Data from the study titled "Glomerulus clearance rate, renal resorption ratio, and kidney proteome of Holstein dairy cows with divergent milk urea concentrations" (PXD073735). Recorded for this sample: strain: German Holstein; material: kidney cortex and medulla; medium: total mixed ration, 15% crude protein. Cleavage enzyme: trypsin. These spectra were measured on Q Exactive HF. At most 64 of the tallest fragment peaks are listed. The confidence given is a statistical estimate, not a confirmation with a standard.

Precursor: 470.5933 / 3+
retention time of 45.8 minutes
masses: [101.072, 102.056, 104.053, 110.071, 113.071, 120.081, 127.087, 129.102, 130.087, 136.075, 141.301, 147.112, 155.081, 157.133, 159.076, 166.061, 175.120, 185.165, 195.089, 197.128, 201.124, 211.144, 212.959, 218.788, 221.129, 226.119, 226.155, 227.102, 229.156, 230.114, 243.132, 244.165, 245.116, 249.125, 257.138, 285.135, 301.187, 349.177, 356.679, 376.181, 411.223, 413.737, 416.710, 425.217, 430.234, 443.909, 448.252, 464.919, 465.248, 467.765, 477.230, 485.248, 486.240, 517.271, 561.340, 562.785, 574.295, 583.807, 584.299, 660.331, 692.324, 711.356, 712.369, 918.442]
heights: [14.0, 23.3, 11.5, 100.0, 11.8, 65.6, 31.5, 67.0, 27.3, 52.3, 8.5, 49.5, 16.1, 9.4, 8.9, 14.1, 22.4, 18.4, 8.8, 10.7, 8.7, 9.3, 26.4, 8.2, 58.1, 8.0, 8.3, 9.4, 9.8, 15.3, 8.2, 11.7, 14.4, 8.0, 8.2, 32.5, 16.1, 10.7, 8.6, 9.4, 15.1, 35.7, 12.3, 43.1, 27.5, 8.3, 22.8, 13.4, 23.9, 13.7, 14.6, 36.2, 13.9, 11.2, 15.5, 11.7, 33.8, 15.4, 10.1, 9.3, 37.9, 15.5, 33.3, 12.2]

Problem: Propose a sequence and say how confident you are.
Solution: RAQEINHLFGPK - 0.99

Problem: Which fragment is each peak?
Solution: 147.112: y1, 244.165: y2, 301.187: y3, 448.252: y4, 561.340: y5, 485.248: b4, 712.369: b6, 425.217: b7++, 583.807: b10++, 129.102: y1-H2O, 130.087: y1-NH3, 226.155: y2-H2O, 416.710: b7-NH3++, 464.919: precursor-NH3+++, 101.072: imm Q, 102.056: imm E, 110.071: imm H, 120.081: imm F

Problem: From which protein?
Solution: Aspartoacylase (ASPA, P46446), residues 92 to 103.